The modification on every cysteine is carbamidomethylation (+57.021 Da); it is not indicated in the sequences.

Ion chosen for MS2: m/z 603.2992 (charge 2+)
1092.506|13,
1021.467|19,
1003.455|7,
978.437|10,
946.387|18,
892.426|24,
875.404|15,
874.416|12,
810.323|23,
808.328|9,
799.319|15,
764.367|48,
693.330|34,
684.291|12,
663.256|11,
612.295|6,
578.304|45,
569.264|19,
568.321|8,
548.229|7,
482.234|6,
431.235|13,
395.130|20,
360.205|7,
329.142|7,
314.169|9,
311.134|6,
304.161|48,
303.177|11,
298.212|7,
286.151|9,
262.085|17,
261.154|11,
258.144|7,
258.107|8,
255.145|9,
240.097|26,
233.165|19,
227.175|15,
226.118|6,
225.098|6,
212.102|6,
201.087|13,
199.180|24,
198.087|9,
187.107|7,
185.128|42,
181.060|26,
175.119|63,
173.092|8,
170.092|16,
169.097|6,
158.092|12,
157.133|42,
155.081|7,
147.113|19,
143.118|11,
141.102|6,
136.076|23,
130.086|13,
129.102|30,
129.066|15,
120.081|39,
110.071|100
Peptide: LAEQADFQQR (confidence 99%)
Modifications: none
Calculated mass: 1204.5836 Da
Share of listed intensity explained: 41%
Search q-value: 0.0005
Ion assignments: 120.081 imm(F), 157.133 a_2, 158.092 y_1-NH3, 175.119 y_1, 185.128 b_2, 286.151 y_2-NH3, 303.177 y_2, 311.134 int(AEQ-H2O), 314.169 b_3, 329.142 int(AEQ), 431.235 y_3, 578.304 y_4, 693.330 y_5, 764.367 y_6, 874.416 y_7-H2O, 875.404 y_7-NH3, 892.426 y_7, 1003.455 y_8-H2O, 1021.467 y_8, 1092.506 y_9

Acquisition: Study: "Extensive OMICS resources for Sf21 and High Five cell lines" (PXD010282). Species listed for the study: Spodoptera frugiperda and Trichoplusia ni. Enzyme used for proteolysis: trypsin. These are deconvoluted peaks, so an ion of higher charge, the precursor included, can appear at its 1+ m/z.